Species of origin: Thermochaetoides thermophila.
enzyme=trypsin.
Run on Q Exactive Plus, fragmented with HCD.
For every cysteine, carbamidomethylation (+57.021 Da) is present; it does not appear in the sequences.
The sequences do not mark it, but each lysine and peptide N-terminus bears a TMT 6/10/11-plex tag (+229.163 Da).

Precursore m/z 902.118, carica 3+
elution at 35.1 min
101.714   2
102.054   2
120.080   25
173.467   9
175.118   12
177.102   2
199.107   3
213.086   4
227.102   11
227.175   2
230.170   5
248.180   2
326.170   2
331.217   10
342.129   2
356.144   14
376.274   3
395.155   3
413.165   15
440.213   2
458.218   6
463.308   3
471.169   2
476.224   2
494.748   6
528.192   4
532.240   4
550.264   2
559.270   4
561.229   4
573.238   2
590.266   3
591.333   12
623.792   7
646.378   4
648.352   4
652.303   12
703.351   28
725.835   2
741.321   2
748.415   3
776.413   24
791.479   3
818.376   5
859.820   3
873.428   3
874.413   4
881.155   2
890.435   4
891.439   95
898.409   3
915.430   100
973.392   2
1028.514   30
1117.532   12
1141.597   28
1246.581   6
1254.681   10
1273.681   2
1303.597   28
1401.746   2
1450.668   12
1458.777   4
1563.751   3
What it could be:
* TPYGQDPEEGFLLLPDLNWDR (prob. 99%)
Theoretical neutral mass: 2703.3383 Da; Matched intensity: 86%; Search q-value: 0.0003; Source protein: Putative mRNA decapping protein (CTHT_0038110, G0S8A3); Position in protein: 170-190; Organism: Chaetomium thermophilum; Measured neutral mass: 2703.332 Da
Matched peaks: imm. E = 102.05; imm. F = 120.08; y1 = 175.12; int(PE-28) = 199.11; int(DP) = 213.09; int(PE) = 227.10; int(LL) = 227.18; whole tag = 230.17; int(LPD) = 326.17; b1 = 331.22; int(DPE) = 342.13; int(PEE) = 356.14; int(PEEG) = 413.17; int(PDLN) = 440.21; y7^2 = 458.22; int(DPEE) = 471.17; y3 = 476.22; int(PYGQD) = 561.23; y4-17 = 573.24; y4 = 590.27; b3 = 591.33; b4 = 648.35; y5 = 703.35; int(PDLNWD) = 741.32; a5 = 748.42; b5 = 776.41; y6 = 818.38; b6-18 = 873.43; b6-17 = 874.41; b6 = 891.44; y7-17 = 898.41; y7 = 915.43; y8 = 1028.51; b8 = 1117.53; y9 = 1141.60; b9 = 1246.58; y10 = 1254.68; b10 = 1303.60; y11 = 1401.75; b11 = 1450.67; y12 = 1458.78; b12 = 1563.75